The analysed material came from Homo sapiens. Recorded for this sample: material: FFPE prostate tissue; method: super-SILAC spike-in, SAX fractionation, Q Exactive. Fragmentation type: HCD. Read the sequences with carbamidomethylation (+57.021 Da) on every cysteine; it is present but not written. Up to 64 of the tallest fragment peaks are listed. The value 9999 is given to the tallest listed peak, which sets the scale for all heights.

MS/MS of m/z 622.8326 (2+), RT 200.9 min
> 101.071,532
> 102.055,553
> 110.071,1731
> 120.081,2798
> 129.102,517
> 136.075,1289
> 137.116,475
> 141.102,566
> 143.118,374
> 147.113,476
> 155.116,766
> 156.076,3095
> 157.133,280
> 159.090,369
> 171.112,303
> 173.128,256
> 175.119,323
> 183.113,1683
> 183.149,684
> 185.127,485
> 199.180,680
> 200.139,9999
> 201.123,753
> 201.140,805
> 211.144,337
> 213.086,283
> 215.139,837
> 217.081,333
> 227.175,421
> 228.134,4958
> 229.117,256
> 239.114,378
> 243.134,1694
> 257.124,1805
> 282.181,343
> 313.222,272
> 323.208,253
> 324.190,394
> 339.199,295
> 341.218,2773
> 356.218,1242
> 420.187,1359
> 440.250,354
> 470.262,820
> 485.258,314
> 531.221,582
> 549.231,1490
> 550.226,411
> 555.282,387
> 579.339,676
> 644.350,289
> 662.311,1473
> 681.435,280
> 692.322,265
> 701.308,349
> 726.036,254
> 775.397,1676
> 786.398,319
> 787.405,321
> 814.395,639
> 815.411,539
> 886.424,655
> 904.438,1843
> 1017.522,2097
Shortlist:
1) NLLELIEYTH (prob. 0.99)
Modifications: none
Calculated monoisotopic mass: 1243.6449 Da
Precursor mass error: +4.7 ppm
Share of listed intensity explained: 70%
Bonds covered: 8 of 9
Source protein: V-type proton ATPase 116 kDa subunit a 2 (ATP6V0A2, Q9Y487)
Location: 121-130
Precursor neutral mass: 1243.651 Da
Residues the ladder does not order: N1-L2
Fragment ions:
- immonium E, 102.055
- immonium H, 110.071
- immonium Y, 136.075
- y1, 156.076
- int LL-CO, 199.180
- a2, 200.139
- int LE-CO, 215.139
- int LL, 227.175
- b2, 228.134
- y2-H2O, 239.114
- int LE, 243.134
- y2, 257.124
- a3, 313.222
- b3-H2O, 323.208
- b3-NH3, 324.190
- b3, 341.218
- int LLE, 356.218
- y3, 420.187
- b4, 470.262
- int ELIE, 485.258
- y4-H2O, 531.221
- y4, 549.231
- y5, 662.311
- y6, 775.397
- y7-H2O, 886.424
- y7, 904.438
- y8, 1017.522